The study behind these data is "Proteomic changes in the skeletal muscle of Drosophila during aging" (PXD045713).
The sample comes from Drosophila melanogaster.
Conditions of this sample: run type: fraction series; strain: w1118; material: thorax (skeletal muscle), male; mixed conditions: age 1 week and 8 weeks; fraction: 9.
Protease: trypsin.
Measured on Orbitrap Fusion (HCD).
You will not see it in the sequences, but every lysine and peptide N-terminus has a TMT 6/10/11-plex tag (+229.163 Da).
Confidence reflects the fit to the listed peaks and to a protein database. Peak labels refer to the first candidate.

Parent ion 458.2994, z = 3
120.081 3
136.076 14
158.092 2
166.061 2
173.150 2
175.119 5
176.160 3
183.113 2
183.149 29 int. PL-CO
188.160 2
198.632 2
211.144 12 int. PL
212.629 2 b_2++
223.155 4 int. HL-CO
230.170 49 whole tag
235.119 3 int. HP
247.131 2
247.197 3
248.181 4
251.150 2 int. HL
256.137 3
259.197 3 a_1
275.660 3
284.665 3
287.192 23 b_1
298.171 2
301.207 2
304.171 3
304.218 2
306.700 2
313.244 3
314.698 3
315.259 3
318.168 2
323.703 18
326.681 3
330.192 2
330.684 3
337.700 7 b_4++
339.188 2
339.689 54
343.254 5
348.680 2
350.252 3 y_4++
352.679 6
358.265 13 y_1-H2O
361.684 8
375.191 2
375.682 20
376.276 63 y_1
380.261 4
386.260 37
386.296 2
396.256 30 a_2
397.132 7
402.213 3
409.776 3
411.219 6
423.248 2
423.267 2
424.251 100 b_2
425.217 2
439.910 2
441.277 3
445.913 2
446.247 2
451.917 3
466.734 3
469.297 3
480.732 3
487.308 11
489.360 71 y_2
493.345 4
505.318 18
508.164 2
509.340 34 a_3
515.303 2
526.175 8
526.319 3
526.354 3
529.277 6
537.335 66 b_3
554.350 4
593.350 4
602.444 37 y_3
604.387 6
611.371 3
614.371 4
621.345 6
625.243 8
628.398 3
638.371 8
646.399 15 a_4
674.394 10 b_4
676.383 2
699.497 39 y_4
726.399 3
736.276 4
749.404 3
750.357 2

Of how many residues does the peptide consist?
The peptide is 8 residues long.

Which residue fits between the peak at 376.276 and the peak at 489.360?
The gap is 113.084, which matches leucine or isoleucine (L/I), residue mass 113.084.

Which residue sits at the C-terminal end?
K, lysine.

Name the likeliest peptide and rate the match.
GHLHPLLK
Match probability: 0.99
Other candidates: none in contention

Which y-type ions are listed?
y1, y2, y3 and y4.

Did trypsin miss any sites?
None present.

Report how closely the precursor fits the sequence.
The calculated m/z is 458.2992, so the error is +0.5 ppm.

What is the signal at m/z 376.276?
The identity of the m/z 376.276 peak is y_1: the last residue (K), charge 1+.